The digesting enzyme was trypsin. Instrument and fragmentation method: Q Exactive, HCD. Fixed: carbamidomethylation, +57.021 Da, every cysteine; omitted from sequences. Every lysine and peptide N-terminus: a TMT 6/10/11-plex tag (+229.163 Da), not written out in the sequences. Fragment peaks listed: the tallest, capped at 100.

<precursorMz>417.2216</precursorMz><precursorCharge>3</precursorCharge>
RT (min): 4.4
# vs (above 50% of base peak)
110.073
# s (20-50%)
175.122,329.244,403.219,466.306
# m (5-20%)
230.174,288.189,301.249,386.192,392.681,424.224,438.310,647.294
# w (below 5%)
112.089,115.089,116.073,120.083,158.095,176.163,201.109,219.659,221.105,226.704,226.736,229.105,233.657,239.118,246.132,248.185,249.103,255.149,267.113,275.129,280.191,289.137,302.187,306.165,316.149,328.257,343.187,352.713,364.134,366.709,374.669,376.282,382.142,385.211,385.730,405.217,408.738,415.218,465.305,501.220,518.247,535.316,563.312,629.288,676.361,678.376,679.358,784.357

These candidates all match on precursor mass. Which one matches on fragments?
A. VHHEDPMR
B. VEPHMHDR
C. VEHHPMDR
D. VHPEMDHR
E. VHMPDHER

VHHEDPMR (A). Tally of matched b and y ions: 13 for A, 2 for B, 5 for C, 6 for D and 7 for E.

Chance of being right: 99%
Ion assignments:
ion	m/z
immonium H	110.073
immonium R-NH3	112.089
y1-NH3	158.095
y1	175.122
internal PM-CO	201.109
internal PM	229.105
intact tag	230.174
b2++	233.657
internal HE-CO	239.118
internal HE-H2O	249.103
internal HE	267.113
internal HH	275.129
y2-NH3	289.137
a1	301.249
b3++	302.187
y2	306.165
b1	329.244
internal HED-H2O	364.134
b4++	366.709
internal HED	382.142
y3-H2O	385.211
y3-NH3	386.192
y6++	392.681
y3	403.219
b5-H2O++	415.218
b5++	424.224
a2	438.310
b2	466.306
y4-NH3	501.220
y4	518.247
y5-H2O	629.288
y5	647.294
y6	784.357